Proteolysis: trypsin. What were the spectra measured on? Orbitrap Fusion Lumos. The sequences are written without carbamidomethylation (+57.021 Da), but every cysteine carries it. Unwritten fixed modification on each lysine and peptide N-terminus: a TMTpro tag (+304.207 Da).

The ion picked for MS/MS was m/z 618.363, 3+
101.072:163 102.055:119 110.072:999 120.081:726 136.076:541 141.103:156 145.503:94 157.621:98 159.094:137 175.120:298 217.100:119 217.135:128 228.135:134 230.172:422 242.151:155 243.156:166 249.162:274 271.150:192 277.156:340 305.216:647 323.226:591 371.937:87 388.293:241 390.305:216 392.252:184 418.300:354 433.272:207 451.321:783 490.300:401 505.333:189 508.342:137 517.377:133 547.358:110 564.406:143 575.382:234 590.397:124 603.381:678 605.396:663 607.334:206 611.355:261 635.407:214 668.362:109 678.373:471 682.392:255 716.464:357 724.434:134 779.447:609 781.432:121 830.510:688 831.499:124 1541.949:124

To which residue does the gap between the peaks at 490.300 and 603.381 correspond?
The residue mass of leucine or isoleucine (L/I) is 113.084, which matches the gap of 113.081.

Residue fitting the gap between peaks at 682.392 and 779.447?
They sit 97.055 apart, and that matches proline (P) (residue mass 97.053).

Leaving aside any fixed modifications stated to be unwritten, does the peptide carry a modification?
No reportable modification.

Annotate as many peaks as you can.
[(451.321, "y1 +K"), (611.355, "y2 +C"), (682.392, "y3 +A"), (779.447, "y4 +P"), (433.272, "b1 +Q"), (490.300, "b2 +G"), (603.381, "b3 +I"), (716.464, "b4 +I"), (830.510, "b5 +N"), (575.382, "a3"), (101.072, "Q immonium"), (120.081, "F immonium"), (305.216, "cleaved tag")]

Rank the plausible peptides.
QGIINPFPACK
Estimated probability: 99%